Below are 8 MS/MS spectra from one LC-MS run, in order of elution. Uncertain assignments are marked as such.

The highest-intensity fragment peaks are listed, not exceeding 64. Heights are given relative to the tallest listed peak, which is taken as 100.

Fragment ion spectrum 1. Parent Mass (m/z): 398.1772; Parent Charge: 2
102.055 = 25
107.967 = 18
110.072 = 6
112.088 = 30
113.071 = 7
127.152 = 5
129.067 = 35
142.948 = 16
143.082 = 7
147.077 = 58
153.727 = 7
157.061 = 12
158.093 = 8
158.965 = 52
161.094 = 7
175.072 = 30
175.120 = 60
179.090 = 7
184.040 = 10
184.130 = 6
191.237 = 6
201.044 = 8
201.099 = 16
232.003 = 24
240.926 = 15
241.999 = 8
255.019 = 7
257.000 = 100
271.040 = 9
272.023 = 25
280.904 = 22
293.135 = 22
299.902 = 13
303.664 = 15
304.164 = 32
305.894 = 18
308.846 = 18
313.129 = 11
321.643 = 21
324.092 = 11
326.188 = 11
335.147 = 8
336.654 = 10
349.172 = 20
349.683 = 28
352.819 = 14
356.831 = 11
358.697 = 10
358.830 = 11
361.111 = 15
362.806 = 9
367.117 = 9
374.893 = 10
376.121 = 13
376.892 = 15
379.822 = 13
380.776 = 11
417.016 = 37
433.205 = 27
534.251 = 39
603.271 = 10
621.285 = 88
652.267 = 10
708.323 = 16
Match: SSSTEER
Conf.: 0.99
Modified residues: none | Precursor error: -1.0 ppm | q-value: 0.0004 | Peptide ends: one end was not made by the enzyme | Stretches of unproven order: none
Fragment ions: 102.055 [immonium E], 112.088 [immonium R-NH3], 147.077 [a_2], 157.061 [b_2-H2O], 158.093 [y_1-NH3], 175.072 [b_2], 175.120 [y_1], 304.164 [y_2], 433.205 [y_3], 534.251 [y_4], 603.271 [y_5-H2O], 621.285 [y_5], 708.323 [y_6]

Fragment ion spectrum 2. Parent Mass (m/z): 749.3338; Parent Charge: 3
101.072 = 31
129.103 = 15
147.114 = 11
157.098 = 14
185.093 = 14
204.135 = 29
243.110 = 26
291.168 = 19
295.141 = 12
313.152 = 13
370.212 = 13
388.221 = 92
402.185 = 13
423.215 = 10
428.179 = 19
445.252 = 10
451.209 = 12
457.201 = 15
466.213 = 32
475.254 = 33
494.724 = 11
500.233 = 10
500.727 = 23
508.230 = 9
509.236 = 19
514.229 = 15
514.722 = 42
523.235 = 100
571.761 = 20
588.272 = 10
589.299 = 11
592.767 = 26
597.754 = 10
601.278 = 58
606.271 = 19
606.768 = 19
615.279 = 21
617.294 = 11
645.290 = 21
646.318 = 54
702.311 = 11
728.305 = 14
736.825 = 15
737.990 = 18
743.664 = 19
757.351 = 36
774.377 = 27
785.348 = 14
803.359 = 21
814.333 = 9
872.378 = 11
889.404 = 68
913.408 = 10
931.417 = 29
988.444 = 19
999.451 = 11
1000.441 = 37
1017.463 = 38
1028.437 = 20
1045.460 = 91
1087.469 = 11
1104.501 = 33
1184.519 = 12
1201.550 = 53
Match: GGQAH[+57.0215]HGTQNPSQDQGNSPSGK
Conf.: 0.40
Could also be: GGQAHH[+57.0215]GTQNPSQDQGNSPSGK, 0.30; something unlisted, 0.30
Fragment ions for the leading candidate: 101.072 [immonium Q], 129.103 [y_1-H2O], 147.114 [y_1], 157.098 [PS-CO internal], 185.093 [PS internal], 204.135 [y_2], 243.110 [b_3], 291.168 [y_3], 295.141 [PSQ-H2O internal], 313.152 [PSQ internal], 370.212 [y_4-H2O], 388.221 [y_4], 402.185 [b_8 2+], 428.179 [PSQD internal], 451.209 [GQAH[+57.0215] internal], 466.213 [b_9 2+], 475.254 [y_5], 500.233 [y_10-H2O 2+], 500.727 [y_10-NH3 2+], 508.230 [b_5], 509.236 [y_10 2+], 514.229 [b_10-H2O 2+], 514.722 [b_10-NH3 2+], 523.235 [b_10 2+], 571.761 [b_11 2+], 589.299 [y_6], 592.767 [y_12-NH3 2+], 601.278 [y_12 2+], 606.271 [b_12-H2O 2+], 606.768 [b_12-NH3 2+], 615.279 [b_12 2+], 617.294 [a_6], 645.290 [b_6], 646.318 [y_7], 702.311 [b_7], 728.305 [b_14-NH3 2+], 736.825 [b_14 2+], 743.664 [precursor-NH3 3+], 757.351 [y_8-NH3], 774.377 [y_8], 785.348 [b_8-H2O], 803.359 [b_8], 872.378 [y_9-NH3], 889.404 [y_9], 913.408 [b_9-H2O], 931.417 [b_9], 999.451 [y_10-H2O], 1000.441 [y_10-NH3], 1017.463 [y_10], 1028.437 [b_10-NH3], 1045.460 [b_10], 1087.469 [y_11-NH3], 1104.501 [y_11], 1184.519 [y_12-NH3], 1201.550 [y_12]

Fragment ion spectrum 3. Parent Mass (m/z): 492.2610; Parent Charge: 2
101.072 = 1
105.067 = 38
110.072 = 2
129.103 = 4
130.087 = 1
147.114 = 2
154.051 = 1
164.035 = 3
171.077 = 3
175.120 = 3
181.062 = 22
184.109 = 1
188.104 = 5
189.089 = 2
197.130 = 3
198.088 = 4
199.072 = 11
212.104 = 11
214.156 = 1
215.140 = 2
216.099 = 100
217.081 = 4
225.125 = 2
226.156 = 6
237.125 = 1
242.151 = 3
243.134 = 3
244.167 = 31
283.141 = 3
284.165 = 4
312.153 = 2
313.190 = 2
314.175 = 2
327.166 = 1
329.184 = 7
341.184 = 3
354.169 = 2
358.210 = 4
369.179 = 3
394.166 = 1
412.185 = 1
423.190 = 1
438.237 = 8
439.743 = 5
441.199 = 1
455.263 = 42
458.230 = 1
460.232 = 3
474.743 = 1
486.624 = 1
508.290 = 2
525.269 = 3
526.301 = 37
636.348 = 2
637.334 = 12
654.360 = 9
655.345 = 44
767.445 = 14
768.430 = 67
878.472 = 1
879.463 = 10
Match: SQIQ[+0.9840]APNPK
Conf.: 0.99
Modified residues: deamidation on Q4 | Precursor error: -0.9 ppm | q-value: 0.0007 | Source protein: Semenogelin-1 (SEMG1, P04279) | Stretches of unproven order: S1-Q2
Fragment ions: 101.072 [immonium Q], 129.103 [y_1-H2O], 130.087 [y_1-NH3], 147.114 [y_1], 184.109 [PN-CO internal], 188.104 [a_2], 198.088 [b_2-H2O], 199.072 [b_2-NH3], 212.104 [PN internal], 214.156 [QI-CO internal], 215.140 [IQ[+0.9840]-CO internal], 216.099 [b_2], 226.156 [y_2-H2O], 242.151 [QI internal], 243.134 [IQ[+0.9840] internal], 244.167 [y_2], 283.141 [APN internal], 314.175 [IQ[+0.9840]A internal], 329.184 [b_3], 341.184 [y_3-NH3], 358.210 [y_3], 412.185 [Q[+0.9840]APN internal], 438.237 [y_4-NH3], 441.199 [b_4-NH3], 455.263 [y_4], 458.230 [b_4], 526.301 [y_5], 655.345 [y_6], 768.430 [y_7], 879.463 [y_8-NH3]

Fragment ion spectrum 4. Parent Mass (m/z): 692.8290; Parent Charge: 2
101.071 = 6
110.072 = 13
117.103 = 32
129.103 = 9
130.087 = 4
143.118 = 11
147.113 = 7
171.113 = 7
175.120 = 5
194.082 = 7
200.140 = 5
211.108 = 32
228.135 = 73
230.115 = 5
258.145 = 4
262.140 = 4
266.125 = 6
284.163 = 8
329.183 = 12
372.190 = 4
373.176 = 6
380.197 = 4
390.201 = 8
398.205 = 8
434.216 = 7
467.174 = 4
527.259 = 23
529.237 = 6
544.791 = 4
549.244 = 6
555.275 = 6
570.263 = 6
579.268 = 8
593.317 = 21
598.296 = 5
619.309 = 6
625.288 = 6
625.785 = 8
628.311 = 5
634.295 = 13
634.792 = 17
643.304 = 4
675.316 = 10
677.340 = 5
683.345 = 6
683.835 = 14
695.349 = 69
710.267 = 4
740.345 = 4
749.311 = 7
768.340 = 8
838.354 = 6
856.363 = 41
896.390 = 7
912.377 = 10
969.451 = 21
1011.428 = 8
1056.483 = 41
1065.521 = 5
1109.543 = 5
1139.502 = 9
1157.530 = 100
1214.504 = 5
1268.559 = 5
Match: no peptide assigned

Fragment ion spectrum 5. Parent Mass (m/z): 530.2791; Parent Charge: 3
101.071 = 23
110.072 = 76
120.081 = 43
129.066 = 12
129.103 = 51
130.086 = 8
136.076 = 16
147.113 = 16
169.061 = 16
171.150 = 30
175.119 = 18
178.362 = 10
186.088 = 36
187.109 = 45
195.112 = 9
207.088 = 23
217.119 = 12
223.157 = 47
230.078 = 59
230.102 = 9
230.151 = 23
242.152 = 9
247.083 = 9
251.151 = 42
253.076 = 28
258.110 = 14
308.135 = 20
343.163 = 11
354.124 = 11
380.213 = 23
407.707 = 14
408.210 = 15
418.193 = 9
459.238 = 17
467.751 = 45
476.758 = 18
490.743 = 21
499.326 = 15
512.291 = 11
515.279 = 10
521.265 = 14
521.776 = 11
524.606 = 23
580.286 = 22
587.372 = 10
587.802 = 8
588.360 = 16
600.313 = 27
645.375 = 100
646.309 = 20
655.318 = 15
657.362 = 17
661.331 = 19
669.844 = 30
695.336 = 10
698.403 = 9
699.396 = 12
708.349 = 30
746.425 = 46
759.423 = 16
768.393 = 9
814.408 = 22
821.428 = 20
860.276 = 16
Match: HLGGSQQLLHNKQE
Conf.: 0.65
Could also be: something unlisted, 0.35
Fragment ions: 101.071 [immonium Q], 110.072 [immonium H], 223.157 [a_2], 251.151 [b_2], 258.110 [y_2-H2O], 524.606 [precursor-NH3 3+], 580.286 [b_6], 655.318 [y_5], 657.362 [b_12 2+], 661.331 [y_12-NH3 2+], 669.844 [y_12 2+], 708.349 [b_7], 821.428 [b_8]

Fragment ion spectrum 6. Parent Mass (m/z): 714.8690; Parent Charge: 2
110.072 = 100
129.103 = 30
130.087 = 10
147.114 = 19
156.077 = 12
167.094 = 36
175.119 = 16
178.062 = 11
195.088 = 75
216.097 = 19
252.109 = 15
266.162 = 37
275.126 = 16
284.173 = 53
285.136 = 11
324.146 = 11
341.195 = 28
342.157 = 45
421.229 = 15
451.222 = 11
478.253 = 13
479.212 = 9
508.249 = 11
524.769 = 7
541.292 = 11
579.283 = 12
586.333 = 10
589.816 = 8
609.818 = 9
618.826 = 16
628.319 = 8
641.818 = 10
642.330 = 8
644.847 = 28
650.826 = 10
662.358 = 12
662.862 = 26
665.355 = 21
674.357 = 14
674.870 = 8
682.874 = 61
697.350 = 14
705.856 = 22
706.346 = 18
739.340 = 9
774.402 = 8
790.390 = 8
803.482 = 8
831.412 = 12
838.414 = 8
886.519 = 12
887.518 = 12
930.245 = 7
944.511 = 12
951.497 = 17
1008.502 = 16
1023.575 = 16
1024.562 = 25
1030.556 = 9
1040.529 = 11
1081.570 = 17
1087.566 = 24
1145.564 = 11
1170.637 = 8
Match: GHFHM[+15.9949]IVIH[+57.0215]HK
Conf.: 0.75
Could also be: something unlisted, 0.25
Fragment ions: 110.072 [immonium H], 129.103 [y_1-H2O], 130.087 [y_1-NH3], 147.114 [y_1], 167.094 [a_2], 195.088 [b_2], 266.162 [y_2-H2O], 284.173 [y_2], 285.136 [HF internal], 324.146 [b_3-H2O], 342.157 [b_3], 451.222 [a_4], 478.253 [y_3], 479.212 [b_4], 641.818 [b_10 2+], 682.874 [precursor-CH4SO 2+], 705.856 [precursor-H2O 2+], 706.346 [precursor-NH3 2+], 739.340 [b_6], 774.402 [b_7-CH4SO], 803.482 [y_6], 838.414 [b_7], 951.497 [b_8], 1081.570 [b_9-CH4SO], 1087.566 [y_8], 1145.564 [b_9]

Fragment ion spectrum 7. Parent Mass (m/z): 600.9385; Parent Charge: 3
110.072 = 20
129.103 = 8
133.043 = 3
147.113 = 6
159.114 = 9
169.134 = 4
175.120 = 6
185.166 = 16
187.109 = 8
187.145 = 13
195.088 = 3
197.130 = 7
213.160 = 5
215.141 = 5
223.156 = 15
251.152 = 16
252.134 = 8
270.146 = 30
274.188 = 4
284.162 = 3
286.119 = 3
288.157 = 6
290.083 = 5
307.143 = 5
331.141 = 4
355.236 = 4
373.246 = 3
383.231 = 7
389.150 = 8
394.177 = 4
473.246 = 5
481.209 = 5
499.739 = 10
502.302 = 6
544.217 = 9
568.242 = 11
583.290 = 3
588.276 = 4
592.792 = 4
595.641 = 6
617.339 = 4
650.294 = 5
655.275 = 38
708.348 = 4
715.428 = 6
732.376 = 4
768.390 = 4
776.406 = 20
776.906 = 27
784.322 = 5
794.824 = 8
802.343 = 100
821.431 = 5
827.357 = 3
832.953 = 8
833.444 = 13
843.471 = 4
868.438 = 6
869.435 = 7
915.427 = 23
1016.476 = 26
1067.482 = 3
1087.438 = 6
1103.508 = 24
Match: IVC[+57.0215]EVLSC[+57.0215]DHN[+0.9840]GGSPR
Conf.: 0.80
Could also be: something unlisted, 0.20
Fragment ions: 110.072 [immonium H], 133.043 [immonium C(cam)], 175.120 [y_1], 185.166 [a_2], 213.160 [b_2], 473.246 [y_5], 544.217 [y_10 2+], 583.290 [b_5-H2O], 588.276 [y_6], 650.294 [y_12 2+], 794.824 [y_14 2+]

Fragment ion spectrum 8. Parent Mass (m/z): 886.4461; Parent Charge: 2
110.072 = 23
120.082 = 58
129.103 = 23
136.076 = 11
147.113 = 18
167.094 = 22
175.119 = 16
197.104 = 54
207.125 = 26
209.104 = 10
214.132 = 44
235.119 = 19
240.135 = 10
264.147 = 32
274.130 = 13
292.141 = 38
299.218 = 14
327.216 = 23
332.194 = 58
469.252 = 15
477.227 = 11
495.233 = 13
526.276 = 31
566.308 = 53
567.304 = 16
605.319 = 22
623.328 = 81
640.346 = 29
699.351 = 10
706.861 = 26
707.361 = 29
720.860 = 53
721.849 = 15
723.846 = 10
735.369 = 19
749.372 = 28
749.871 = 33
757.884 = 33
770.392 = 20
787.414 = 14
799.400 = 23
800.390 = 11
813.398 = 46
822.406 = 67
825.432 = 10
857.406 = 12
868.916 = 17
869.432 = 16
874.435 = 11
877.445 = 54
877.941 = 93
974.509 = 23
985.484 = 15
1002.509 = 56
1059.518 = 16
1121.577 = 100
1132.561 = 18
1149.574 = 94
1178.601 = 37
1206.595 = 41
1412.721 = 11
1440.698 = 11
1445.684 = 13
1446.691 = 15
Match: GRLPSEFSQFPH[+57.0215]GQK
Conf.: 0.75
Could also be: something unlisted, 0.25
Fragment ions: 110.072 [immonium H], 120.082 [immonium F], 129.103 [y_1-H2O], 147.113 [y_1], 197.104 [b_2-NH3], 214.132 [b_2], 264.147 [PH[+57.0215]-CO internal], 292.141 [PH[+57.0215] internal], 299.218 [a_3], 327.216 [b_3], 332.194 [y_3], 526.276 [y_4], 623.328 [y_5], 640.346 [b_6], 720.860 [b_12 2+], 749.372 [b_13 2+], 749.871 [b_13 2+ isotope], 770.392 [y_6], 787.414 [b_7], 813.398 [b_14 2+], 857.406 [b_8-NH3], 874.435 [b_8], 877.445 [precursor-H2O 2+], 877.941 [precursor-NH3 2+], 974.509 [a_9], 985.484 [y_8], 1002.509 [b_9], 1121.577 [a_10], 1132.561 [y_9], 1149.574 [b_10], 1412.721 [a_12], 1440.698 [b_12], 1445.684 [y_12], 1446.691 [y_12 isotope]

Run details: Taxon: Homo sapiens. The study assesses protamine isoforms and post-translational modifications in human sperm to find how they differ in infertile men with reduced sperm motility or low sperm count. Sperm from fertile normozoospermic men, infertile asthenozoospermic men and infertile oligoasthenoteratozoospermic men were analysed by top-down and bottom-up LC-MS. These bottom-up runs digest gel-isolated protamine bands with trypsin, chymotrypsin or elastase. The peptides result from digestion with trypsin. Which instrument? Orbitrap Fusion Lumos.